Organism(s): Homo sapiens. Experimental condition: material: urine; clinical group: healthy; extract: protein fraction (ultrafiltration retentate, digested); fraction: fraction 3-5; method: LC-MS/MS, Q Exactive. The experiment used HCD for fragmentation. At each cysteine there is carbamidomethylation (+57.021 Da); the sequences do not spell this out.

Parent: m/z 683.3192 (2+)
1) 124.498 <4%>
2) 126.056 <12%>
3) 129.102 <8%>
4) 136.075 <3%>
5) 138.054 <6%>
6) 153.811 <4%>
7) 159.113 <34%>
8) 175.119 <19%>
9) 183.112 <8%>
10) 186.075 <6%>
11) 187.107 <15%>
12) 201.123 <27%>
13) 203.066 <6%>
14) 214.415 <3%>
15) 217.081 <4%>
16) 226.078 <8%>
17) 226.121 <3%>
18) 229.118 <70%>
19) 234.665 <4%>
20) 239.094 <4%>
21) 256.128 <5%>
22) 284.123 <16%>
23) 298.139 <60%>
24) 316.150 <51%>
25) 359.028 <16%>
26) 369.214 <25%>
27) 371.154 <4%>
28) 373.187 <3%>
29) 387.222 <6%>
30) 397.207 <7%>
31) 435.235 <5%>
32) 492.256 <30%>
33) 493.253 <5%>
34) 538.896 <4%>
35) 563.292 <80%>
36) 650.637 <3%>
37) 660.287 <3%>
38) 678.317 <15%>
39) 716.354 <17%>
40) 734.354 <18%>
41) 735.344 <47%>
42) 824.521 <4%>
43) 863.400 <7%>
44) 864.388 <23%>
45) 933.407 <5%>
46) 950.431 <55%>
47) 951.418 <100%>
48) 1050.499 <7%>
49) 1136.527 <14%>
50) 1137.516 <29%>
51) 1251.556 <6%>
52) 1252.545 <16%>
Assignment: IDSVSEGN[Deamidated]AGPYR
Confidence in the match: 99%
Alternative assignments: none close
Error: +2.2 ppm | Bond coverage: 11 of 12 | Order not shown by the fragments: P11-Y12
Identified fragments: y9 (951.418), y5 (563.292), b2 (229.118), b3-H2O (298.139), b3 (316.150), y7 (735.344), internal-SV-CO (159.113), y4 (492.256), y11 (1137.516), a2 (201.123), y8 (864.388), y1 (175.119), y12 (1252.545), internal-SV (187.107), y6 (678.317), b4-H2O (397.207), internal-DS (203.066), y9-H2O (933.407), y3 (435.235), internal-SE (217.081), internal-AGP (226.121), Y immonium (136.075)